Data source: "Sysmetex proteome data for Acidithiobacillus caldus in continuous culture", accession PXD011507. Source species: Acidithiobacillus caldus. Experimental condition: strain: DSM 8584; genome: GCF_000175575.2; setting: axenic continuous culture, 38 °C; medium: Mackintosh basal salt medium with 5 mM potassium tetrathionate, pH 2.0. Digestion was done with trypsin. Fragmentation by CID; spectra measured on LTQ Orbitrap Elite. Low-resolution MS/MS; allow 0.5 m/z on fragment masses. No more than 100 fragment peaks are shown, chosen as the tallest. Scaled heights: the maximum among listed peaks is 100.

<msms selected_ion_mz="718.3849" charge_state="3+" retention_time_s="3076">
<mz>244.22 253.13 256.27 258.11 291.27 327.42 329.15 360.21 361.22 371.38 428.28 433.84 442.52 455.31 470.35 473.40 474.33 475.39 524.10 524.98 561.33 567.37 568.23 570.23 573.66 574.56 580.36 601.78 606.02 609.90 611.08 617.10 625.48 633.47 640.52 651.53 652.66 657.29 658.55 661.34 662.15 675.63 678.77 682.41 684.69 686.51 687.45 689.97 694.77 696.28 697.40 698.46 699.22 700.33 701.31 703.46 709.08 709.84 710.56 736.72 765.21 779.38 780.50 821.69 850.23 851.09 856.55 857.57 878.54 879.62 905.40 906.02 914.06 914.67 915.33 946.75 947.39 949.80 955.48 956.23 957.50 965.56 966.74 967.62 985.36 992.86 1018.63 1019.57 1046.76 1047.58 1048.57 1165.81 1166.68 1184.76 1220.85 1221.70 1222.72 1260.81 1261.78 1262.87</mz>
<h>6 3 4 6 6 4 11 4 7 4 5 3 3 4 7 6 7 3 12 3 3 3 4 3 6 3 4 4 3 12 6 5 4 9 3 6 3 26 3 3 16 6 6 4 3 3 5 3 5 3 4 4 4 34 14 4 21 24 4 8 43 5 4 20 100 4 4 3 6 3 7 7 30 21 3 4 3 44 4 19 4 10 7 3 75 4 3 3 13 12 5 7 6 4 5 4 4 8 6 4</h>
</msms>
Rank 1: ALAAQGLGDEATLRELANDPK
Estimated confidence: 99%
Formula: C91H153N27O33
Error: +9.5 ppm
Matched intensity: 43%
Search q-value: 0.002
Order not fixed by the main ion series: A1-L2, D9-E15, L16-D19, P20-K21
Fragment annotation:
244.22: y2
256.27: b3
329.15: y6(2+)
609.90: y17(3+)
625.48: b7
633.47: y18(3+)
657.29: y6
682.41: b8
736.72: y13(2+)
765.21: y14(2+)
821.69: y15(2+)
850.23: y16(2+)
914.06: y17(2+)
949.80: y18(2+)
985.36: y19(2+)